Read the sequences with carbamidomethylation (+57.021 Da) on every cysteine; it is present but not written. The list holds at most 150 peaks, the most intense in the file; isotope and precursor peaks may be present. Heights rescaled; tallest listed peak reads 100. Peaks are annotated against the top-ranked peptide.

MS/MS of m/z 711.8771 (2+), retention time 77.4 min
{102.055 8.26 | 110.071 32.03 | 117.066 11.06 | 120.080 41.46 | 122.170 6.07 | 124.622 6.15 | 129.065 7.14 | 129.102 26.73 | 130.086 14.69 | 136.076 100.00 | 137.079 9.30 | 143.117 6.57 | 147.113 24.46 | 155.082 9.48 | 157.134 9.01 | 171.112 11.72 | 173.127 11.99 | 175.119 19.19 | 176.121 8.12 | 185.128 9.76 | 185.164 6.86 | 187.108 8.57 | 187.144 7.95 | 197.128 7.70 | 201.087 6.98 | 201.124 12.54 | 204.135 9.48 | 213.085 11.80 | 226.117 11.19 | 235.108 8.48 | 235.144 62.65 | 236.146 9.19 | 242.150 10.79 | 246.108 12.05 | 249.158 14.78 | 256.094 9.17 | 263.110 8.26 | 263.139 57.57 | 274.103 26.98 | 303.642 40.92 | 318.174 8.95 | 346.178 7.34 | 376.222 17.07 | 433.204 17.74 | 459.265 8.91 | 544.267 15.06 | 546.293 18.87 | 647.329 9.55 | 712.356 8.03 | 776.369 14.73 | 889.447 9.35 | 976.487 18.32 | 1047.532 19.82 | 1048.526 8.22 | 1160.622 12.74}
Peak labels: 147.113 [y1], 204.135 [y2], 318.174 [y3], 433.204 [y4], 546.293 [y5], 647.329 [y6], 776.369 [y7], 889.447 [y8], 976.487 [y9], 1047.532 [y10], 1160.622 [y11], 263.139 [b2], 376.222 [b3], 129.102 [y1-H2O], 130.086 [y1-NH3], 187.108 [y2-NH3], 235.144 [a2], 157.134 [LA-CO internal], 173.127 [SL-CO internal], 185.128 [LA internal], 201.124 [SL internal], 102.055 [Imm-E], 136.076 [Imm-Y], 137.079 [Imm-Y isotope], 236.146 [a2 isotope], 1048.526 [y10 isotope]
Match: VYLASLETLDNGK
Confidence: 0.99
Chemical formula: C63H103N15O22
Error: -0.4 ppm
Intensity explained: 58%
Backbone bonds with an ion: 11 of 12
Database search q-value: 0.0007
Observed mass: 1421.740 Da

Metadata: The study's record names Caenorhabditis elegans and Homo sapiens. Digestion was done with trypsin. Mass spectrometer Q Exactive HF, fragmentation HCD.